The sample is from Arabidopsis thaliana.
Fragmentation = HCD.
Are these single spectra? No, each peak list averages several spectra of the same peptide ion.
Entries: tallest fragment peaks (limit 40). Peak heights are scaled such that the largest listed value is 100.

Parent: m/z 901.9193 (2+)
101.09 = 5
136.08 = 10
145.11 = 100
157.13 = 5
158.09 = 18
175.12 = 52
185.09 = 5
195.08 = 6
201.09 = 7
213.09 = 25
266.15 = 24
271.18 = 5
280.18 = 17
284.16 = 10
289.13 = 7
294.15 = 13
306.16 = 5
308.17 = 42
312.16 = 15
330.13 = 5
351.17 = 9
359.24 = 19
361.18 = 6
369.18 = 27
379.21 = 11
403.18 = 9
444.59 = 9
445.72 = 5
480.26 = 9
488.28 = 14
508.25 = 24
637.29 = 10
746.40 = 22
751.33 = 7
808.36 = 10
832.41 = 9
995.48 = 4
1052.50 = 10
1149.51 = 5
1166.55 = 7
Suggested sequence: [iTRAQ4plex]-YAEENGYGSAEEAIR, very high, 99%
Modified residues: an iTRAQ 4-plex tag on the N-terminus
Monoisotopic mass: 1801.8241 Da
Bonds covered: 10 of 14
Source protein: Phosphomethylpyrimidine synthase, chloroplastic (THIC, O82392)
Position in protein: 589-603
Protein's organism: Arabidopsis thaliana
Peaks accounted for:
136.08: imm. Y
145.11: intact tag
158.09: y1-NH3
175.12: y1
201.09: int. AE
271.18: y2-NH3
280.18: a1
308.17: b1
330.13: int. AEE
359.24: y3
379.21: b2
480.26: a3
488.28: y4
508.25: b3
637.29: b4
751.33: b5
808.36: b6
832.41: y8
995.48: y9
1052.50: y10
1149.51: y11-NH3
1166.55: y11